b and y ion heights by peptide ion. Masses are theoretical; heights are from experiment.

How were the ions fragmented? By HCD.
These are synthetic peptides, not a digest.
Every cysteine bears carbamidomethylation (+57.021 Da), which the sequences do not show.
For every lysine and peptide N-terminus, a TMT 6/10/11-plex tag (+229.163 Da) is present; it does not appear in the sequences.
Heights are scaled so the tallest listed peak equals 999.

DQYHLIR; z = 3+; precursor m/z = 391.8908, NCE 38
175.119	580	y1
269.677	243	y4²⁺
288.203	338	y2
345.197	702	b1
351.208	13	y5²⁺
387.193	54	b4²⁺
401.287	851	y3
473.256	999	b2
538.346	364	y4
636.319	324	b3
701.409	54	y5

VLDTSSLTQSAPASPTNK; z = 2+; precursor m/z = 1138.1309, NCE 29
329.239	200	b1
376.276	333	y1
442.323	133	b2
490.319	67	y2
557.350	400	b3
658.397	133	b4
688.419	599	y4
745.429	133	b5
775.451	200	y5
832.461	133	b6
943.541	999	y7
945.545	200	b7
1014.578	200	y8
1046.593	200	b8
1101.610	333	y9
1174.652	266	b9
1229.669	133	y10
1261.684	266	b10
1330.716	266	y11
1332.721	466	b11
1500.811	67	b13
1587.843	133	b14
1718.912	133	y15

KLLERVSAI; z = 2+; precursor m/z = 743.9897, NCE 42
132.102	195	y1
203.139	195	y2
471.823	731	b4²⁺
545.341	999	y5
549.874	999	b5²⁺
587.428	779	b1
599.408	122	b6²⁺
642.924	366	b7²⁺
674.383	195	y6
678.442	390	b8²⁺
700.512	317	b2
787.467	292	y7
813.596	219	b3
900.551	512	y8
942.639	463	b4

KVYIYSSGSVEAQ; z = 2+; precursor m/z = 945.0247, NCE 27
147.076	140	y1
218.114	130	y2
347.156	50	y3
446.225	20	y4
587.428	60	b1
590.278	10	y6
606.873	60	b6²⁺
650.389	50	b7²⁺
677.310	20	y7
678.900	80	b8²⁺
686.497	50	b2
722.416	370	b9²⁺
764.342	20	y8
771.950	340	b10²⁺
836.472	999	b11²⁺
849.560	50	b3
871.990	649	b12²⁺
962.644	110	b4
1125.707	80	b5
1212.739	50	b6
1299.771	30	b7
1356.793	30	b8
1443.825	40	b9
1542.893	30	b10
1671.936	20	b11

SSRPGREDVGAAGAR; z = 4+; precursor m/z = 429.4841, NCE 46
175.119	999	y1
246.156	90	y2
280.671	170	b3²⁺
290.842	110	b6³⁺
303.178	500	y3
317.202	240	b1
329.198	40	b4²⁺
333.856	50	b7³⁺
357.708	110	b5²⁺
372.198	490	b8³⁺
374.215	529	y4
404.234	190	b2
405.221	60	b9³⁺
424.228	150	b10³⁺
445.252	210	y5
502.273	450	y6
557.794	50	b8²⁺
578.297	130	y12²⁺
601.342	290	y7
635.839	100	b10²⁺
671.357	60	b11²⁺
714.410	50	b5
845.411	40	y9

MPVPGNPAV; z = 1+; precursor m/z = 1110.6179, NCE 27
286.176	70	y3
361.211	270	b1
400.219	10	y4
458.263	60	b2
554.293	679	y6
557.332	999	b3
653.362	10	y7
654.385	10	b4
711.406	90	b5
750.414	509	y8
825.449	659	b6
922.502	30	b7
993.539	160	b8

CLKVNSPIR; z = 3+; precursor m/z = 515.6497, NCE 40
175.119	999	y1
288.203	30	y2
385.256	130	y3
390.201	250	b1
430.775	480	b3²⁺
472.288	110	y4
480.309	300	b4²⁺
503.285	90	b2
521.832	90	y7²⁺
537.331	559	b5²⁺
578.374	140	y8²⁺
580.847	689	b6²⁺
586.331	140	y5
629.373	50	b7²⁺
685.399	260	y6
685.915	230	b8²⁺

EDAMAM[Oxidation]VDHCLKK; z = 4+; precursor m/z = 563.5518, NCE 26
381.907	666	y5³⁺
503.828	666	y4²⁺
525.963	666	y9³⁺
572.357	666	y5²⁺
629.871	999	y6²⁺
676.317	333	b4
679.405	666	y7²⁺
747.354	333	b5

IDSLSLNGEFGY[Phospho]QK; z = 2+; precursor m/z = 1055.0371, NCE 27
343.254	360	b1
376.276	480	y1
458.281	999	b2
504.334	250	y2
545.313	160	b3
658.397	340	b4
745.429	160	b5
747.364	80	y3
804.385	150	y4
858.513	300	b6
951.454	400	y5
972.556	350	b7
1029.578	90	b8
1137.518	270	y7
1158.620	240	b9
1251.561	290	y8
1305.689	160	b10
1364.645	120	y9
1451.677	150	y10
1651.793	430	y12
1733.798	90	b13
1766.820	120	y13

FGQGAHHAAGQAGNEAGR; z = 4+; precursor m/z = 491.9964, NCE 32
175.119	110	y1
232.140	360	y2
273.635	40	y5²⁺
302.146	20	y6²⁺
303.178	629	y3
322.170	20	b7³⁺
337.664	20	y7²⁺
345.849	100	b8³⁺
369.528	100	b9³⁺
377.239	20	b1
388.535	190	b10³⁺
414.222	210	b6²⁺
431.221	390	b11³⁺
432.220	480	y4
434.260	40	b2
454.900	100	b12³⁺
473.908	20	b13³⁺
482.751	699	b7²⁺
511.922	20	b14³⁺
518.270	759	b8²⁺
530.249	30	y17³⁺
546.263	480	y5
553.788	589	b9²⁺
554.936	50	b15³⁺
562.319	40	b3
582.299	889	b10²⁺
603.284	709	y6
619.340	50	b4
646.328	999	b11²⁺
674.322	330	y7
681.847	130	b12²⁺
690.377	90	b5
710.358	150	b13²⁺
767.379	60	b14²⁺
827.436	190	b6
964.495	10	b7